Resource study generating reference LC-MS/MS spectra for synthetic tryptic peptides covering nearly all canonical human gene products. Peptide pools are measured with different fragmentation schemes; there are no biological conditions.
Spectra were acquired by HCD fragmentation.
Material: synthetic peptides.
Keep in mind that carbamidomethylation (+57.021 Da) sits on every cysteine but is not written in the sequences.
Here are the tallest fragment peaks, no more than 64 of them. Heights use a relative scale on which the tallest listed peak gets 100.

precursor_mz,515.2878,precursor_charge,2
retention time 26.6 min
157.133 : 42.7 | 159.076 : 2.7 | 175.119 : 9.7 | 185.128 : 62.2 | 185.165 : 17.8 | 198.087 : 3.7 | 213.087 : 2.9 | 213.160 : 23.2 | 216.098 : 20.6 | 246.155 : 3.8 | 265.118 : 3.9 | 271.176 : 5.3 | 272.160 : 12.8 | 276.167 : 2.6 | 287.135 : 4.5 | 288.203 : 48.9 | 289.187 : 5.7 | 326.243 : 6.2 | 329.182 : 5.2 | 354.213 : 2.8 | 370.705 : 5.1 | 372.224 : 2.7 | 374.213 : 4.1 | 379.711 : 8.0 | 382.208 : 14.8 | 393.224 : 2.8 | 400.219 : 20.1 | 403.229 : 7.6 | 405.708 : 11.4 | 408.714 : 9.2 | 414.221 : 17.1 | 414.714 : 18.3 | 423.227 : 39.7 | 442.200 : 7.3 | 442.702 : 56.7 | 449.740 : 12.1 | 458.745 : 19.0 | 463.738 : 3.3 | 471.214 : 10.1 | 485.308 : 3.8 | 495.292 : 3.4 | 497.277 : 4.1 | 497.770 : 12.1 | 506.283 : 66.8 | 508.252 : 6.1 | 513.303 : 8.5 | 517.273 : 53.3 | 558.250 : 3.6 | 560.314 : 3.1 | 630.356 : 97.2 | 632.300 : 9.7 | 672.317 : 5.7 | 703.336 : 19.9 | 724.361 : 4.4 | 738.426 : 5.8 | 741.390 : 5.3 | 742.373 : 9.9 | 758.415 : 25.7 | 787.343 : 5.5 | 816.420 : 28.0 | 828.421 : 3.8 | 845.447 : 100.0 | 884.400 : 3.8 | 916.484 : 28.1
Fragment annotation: 175.119 (y1); 288.203 (y2); 403.229 (y3); 517.273 (y4); 630.356 (y5); 758.415 (y6); 379.711 (y6^2); 845.447 (y7); 423.227 (y7^2); 916.484 (y8); 458.745 (y8^2); 185.128 (b2); 272.160 (b3); 400.219 (b4); 513.303 (b5); 742.373 (b7); 271.176 (y2-NH3); 741.390 (y6-NH3); 370.705 (y6-H2O^2); 828.421 (y7-NH3); 414.221 (y7-H2O^2); 414.714 (y7-NH3^2); 449.740 (y8-H2O^2); 382.208 (b4-H2O); 495.292 (b5-H2O); 724.361 (b7-H2O); 157.133 (a2); 372.224 (a4); 485.308 (a5); 506.283 (precursor-H2O^2); 159.076 (int(AS)); 198.087 (int(SQ-H2O)); 216.098 (int(SQ)); 287.135 (int(ASQ)); 329.182 (int(SQI))
Proposed peptide: LASQINDLR
ID confidence: 99%
Elemental formula: C43H76N14O15 | Theoretical neutral mass: 1028.5615 Da | Share of listed intensity explained: 74% | Backbone bonds with an ion: 8 of 8 | Observed mass: 1028.561 Da | Order taken from the database: none